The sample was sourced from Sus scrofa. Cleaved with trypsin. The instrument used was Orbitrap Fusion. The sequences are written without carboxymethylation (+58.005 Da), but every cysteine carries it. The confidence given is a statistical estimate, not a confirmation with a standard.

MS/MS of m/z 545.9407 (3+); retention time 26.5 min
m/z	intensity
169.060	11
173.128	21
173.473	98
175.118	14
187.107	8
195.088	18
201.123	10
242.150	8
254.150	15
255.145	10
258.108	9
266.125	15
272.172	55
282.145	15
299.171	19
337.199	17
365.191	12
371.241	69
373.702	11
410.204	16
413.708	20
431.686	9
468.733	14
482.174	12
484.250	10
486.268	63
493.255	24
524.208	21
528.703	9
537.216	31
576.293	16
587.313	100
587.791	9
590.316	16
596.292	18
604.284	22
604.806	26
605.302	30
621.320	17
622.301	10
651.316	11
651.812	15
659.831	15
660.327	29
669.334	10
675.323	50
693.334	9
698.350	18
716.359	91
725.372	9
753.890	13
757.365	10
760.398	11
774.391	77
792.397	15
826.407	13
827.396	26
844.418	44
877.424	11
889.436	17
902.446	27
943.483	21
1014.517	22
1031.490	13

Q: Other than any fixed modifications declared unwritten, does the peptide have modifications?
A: No, none.

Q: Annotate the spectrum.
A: {"b2-H2O": 169.060, "y1": 175.118, "internal-GH": 195.088, "internal-LQ": 242.150, "y2-NH3": 255.145, "internal-QE": 258.108, "internal-GHA": 266.125, "y2": 272.172, "b3-H2O": 282.145, "internal-GLQ": 299.171, "internal-GHAV": 365.191, "y3": 371.241, "b4-H2O": 410.204, "y7-H2O 2+": 413.708, "y4": 486.268, "y10 2+": 576.293, "y5": 587.313, "y11-NH3 2+": 596.292, "b6-H2O": 604.284, "y11 2+": 604.806, "y11 2+ isotope": 605.302, "b6": 622.301, "y12-H2O 2+": 659.831, "y12-NH3 2+": 660.327, "b7-H2O": 675.323, "b7": 693.334, "y6-H2O": 698.350, "y6": 716.359, "y13 2+": 725.372, "y14 2+": 753.890, "b8-H2O": 774.391, "b8": 792.397, "y7-H2O": 826.407, "y7-NH3": 827.396, "y7": 844.418, "b9-H2O": 902.446, "y8": 943.483, "y9": 1014.517, "b10-H2O": 1031.490}

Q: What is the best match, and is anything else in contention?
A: EGLQGHAVQETDVPR (0.99)